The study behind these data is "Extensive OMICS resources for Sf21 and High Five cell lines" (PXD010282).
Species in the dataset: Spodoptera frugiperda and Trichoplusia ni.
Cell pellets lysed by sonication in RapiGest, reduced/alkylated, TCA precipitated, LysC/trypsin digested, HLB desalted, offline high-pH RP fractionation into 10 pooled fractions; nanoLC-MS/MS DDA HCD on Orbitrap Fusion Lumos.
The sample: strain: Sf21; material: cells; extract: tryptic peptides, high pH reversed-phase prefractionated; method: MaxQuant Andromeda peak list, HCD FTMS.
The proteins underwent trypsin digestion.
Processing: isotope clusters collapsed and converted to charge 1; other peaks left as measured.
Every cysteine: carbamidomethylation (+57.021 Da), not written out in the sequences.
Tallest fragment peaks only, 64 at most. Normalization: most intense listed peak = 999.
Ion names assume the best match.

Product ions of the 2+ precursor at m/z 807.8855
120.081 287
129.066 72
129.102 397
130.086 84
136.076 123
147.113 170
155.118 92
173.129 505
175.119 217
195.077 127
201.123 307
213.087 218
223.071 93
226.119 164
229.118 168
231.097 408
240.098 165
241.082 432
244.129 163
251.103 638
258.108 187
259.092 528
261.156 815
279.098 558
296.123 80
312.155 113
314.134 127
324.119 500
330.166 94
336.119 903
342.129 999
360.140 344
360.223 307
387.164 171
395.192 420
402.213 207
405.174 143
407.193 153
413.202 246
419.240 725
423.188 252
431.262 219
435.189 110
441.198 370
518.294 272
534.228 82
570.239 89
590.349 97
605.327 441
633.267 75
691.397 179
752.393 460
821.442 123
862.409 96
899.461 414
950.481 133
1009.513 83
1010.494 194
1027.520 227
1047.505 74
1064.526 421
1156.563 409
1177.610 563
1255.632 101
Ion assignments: 147.113 -> y1 +K, 261.156 -> y2 +N, 360.223 -> y3 +V, 431.262 -> y4 +A, 518.294 -> y5 +S, 605.327 -> y6 +S, 752.393 -> y7 +F, 899.461 -> y8 +F, 1027.520 -> y9 +Q, 1156.563 -> y10 +E, 1255.632 -> y11 +V, 259.092 -> b2 +EE, 360.140 -> b3 +T, 129.102 -> y1-H2O, 130.086 -> y1-NH3, 244.129 -> y2-NH3, 1009.513 -> y9-H2O, 1010.494 -> y9-NH3, 241.082 -> b2-H2O, 342.129 -> b3-H2O, 441.198 -> b4-H2O, 570.239 -> b5-H2O, 231.097 -> a2, 173.129 -> internal-TV-CO, 201.123 -> internal-TV, 229.118 -> internal-VE, 240.098 -> internal-EQ-H2O, 258.108 -> internal-EQ, 312.155 -> internal-ETV-H2O, 330.166 -> internal-ETV, 387.164 -> internal-EQF-H2O, 405.174 -> internal-EQF, 120.081 -> Imm-F
Ranked matches:
1) EETVEQFFSSAVNK | secure
Modified residues: none; Molecular formula: C71H107N17O26; Theoretical neutral mass: 1613.7573 Da; Precursor error: -0.5 ppm; Intensity explained: 56%; Bonds covered: 12 of 13; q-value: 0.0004; Neutral mass: 1613.756 Da; Residues the ladder does not order: none